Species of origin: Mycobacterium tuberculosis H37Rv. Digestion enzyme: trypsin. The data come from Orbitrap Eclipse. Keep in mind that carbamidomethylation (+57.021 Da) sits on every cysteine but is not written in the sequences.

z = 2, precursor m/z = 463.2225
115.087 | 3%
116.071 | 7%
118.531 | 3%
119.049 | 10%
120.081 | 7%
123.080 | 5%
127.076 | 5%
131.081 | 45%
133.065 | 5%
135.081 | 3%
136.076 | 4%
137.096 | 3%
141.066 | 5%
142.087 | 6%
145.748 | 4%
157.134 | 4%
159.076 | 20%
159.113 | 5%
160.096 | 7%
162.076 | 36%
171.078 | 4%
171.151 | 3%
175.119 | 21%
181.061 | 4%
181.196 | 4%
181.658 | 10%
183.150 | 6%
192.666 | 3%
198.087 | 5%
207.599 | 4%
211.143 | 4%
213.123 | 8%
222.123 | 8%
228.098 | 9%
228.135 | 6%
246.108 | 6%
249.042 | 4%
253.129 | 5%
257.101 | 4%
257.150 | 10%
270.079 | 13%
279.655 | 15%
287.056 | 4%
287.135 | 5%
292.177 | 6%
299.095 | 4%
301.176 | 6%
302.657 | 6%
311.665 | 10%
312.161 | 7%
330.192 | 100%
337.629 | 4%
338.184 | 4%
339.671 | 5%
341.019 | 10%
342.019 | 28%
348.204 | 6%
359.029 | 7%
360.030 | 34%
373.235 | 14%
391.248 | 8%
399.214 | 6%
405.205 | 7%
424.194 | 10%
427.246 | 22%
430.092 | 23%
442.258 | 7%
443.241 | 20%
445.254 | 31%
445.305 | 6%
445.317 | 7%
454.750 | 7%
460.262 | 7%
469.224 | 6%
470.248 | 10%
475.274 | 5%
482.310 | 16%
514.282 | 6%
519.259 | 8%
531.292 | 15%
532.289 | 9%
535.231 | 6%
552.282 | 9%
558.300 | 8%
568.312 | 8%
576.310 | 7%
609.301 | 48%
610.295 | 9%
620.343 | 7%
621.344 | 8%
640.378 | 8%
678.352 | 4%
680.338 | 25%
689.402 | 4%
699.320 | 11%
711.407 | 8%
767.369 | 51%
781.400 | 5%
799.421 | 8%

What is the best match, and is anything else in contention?
SASAGFTER
Probability correct: 99%

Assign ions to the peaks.
imm(F) at 120.08; a(2) at 131.08; b(2)-H2O at 141.07; b(2) at 159.08; y(1) at 175.12; b(3)-H2O at 228.10; b(3) at 246.11; y(2)-NH3 at 287.14; y(3) at 405.21; y(4) at 552.28; y(5) at 609.30; y(6) at 680.34; y(7) at 767.37

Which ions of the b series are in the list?
b2 and b3.

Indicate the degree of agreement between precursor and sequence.
The computed m/z is 463.2223; the error is therefore +0.4 ppm.